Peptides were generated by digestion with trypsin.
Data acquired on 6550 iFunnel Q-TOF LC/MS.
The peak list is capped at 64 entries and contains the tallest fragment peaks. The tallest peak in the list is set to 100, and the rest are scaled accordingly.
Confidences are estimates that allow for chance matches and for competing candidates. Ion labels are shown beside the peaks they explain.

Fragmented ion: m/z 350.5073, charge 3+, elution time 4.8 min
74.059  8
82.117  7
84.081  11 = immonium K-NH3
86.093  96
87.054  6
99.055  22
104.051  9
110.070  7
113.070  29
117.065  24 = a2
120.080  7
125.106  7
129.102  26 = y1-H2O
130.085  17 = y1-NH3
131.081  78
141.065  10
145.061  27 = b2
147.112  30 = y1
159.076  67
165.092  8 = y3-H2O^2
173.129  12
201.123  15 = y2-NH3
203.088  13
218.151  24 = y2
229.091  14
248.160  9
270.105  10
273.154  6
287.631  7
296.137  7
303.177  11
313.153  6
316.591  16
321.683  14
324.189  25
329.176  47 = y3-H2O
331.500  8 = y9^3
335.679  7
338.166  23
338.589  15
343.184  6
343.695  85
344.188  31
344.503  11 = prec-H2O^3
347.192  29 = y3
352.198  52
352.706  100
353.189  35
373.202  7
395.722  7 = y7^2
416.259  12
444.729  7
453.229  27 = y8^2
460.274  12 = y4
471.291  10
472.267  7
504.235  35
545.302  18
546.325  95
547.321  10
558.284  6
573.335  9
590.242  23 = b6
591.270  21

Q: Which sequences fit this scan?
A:
1) GSDKDSIEAK (confidence 99%)